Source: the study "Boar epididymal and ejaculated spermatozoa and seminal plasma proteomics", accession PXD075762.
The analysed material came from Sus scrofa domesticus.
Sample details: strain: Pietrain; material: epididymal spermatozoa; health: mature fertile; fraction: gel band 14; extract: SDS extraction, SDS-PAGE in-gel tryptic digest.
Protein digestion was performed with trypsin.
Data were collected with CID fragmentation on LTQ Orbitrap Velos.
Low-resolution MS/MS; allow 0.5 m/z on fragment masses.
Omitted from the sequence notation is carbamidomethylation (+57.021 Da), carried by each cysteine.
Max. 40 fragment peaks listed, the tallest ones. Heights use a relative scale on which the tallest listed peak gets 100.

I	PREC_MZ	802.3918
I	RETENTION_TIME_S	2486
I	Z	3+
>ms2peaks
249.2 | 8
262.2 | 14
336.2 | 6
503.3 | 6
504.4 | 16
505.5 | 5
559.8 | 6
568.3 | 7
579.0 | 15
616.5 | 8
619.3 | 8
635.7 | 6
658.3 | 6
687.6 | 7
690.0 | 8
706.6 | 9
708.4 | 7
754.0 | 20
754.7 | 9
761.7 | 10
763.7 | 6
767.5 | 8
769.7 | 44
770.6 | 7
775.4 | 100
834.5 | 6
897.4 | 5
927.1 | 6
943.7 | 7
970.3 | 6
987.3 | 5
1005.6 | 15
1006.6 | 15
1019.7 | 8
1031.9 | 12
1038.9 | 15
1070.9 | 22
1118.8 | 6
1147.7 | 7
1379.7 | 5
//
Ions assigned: 262.2 [y2 +SR], 504.4 [y4 +LE], 619.3 [y5 +D], 706.6 [y6 +S], 834.5 [y7 +K], 1005.6 [y9 +GN], 503.3 [y9 2+], 1118.8 [y10 +I], 559.8 [y10 2+], 616.5 [y11 2+ +L], 690.0 [y12 2+ +M(+15.99)], 970.3 [y17 2+], 1070.9 [y19 2+ +SN], 249.2 [b2-NH3], 336.2 [b3-NH3], 897.4 [b8-NH3], 579.0 [b10-H2O 2+], 505.5 [y4 iso1]
ID: QHSNSNM(+15.99)VIM(+15.99)LIGNKSDLESR
Certainty: almost certain, 99%
Not ruled out: none close
PTMs: oxidation on M7 and oxidation on M10
Chemical formula: C97H165N31O36S2
Monoisotopic mass: 2404.1475 Da
Precursor mass error: +2.5 ppm
Explained intensity: 35%
Bond coverage: 11 of 20
Protein's organism: Sus scrofa
Measured neutral mass: 2404.154 Da
Order not fixed by the main ion series: Q1-H2, S3-N4, S5-I9, G13-N14, L18-E19, S20-R21